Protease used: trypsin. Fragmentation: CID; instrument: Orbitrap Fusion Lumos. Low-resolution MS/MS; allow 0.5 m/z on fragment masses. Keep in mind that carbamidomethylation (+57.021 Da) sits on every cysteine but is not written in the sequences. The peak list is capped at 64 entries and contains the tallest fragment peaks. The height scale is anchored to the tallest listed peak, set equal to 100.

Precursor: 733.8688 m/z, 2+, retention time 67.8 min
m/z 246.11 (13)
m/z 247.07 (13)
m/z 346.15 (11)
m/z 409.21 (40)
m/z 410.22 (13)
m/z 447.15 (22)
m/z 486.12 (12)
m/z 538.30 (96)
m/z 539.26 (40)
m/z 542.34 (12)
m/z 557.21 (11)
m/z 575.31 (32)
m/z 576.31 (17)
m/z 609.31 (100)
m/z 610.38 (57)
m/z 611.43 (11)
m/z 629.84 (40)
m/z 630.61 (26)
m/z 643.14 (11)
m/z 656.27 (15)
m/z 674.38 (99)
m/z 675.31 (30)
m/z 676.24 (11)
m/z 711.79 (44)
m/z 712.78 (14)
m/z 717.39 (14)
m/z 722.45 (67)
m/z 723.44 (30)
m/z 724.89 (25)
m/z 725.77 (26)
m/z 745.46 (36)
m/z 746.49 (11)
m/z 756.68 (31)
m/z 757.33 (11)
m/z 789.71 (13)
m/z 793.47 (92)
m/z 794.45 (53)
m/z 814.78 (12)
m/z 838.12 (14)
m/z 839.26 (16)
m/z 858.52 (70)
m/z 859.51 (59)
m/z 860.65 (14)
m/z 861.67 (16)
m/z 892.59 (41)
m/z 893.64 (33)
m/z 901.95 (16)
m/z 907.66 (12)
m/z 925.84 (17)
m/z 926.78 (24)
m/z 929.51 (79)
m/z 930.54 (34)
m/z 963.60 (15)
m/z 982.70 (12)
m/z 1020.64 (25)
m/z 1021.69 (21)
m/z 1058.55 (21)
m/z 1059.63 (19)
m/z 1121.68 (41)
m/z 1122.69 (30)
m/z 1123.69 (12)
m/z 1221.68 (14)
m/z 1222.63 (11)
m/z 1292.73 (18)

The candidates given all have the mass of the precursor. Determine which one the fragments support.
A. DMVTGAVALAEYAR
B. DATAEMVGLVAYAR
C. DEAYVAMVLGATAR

A: DMVTGAVALAEYAR. Tally of matched b and y ions: 23 for A, 6 for B and 8 for C.

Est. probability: 0.99
Peak annotations: 246.11 [y2] | 247.07 [b2] | 346.15 [b3] | 409.21 [y3] | 410.22 [y3 isotope] | 447.15 [b4] | 538.30 [y4] | 539.26 [y4 isotope] | 557.21 [b6-H2O] | 575.31 [b6] | 609.31 [y5] | 656.27 [b7-H2O] | 674.38 [b7] | 675.31 [b7 isotope] | 717.39 [a8] | 722.45 [y6] | 723.44 [y6 isotope] | 724.89 [p-H2O++] | 745.46 [b8] | 746.49 [b8 isotope] | 793.47 [y7] | 794.45 [y7 isotope] | 858.52 [b9] | 892.59 [y8] | 929.51 [b10] | 930.54 [b10 isotope] | 963.60 [y9] | 1020.64 [y10] | 1058.55 [b11] | 1121.68 [y11] | 1122.69 [y11 isotope] | 1221.68 [b12] | 1222.63 [b12 isotope] | 1292.73 [b13]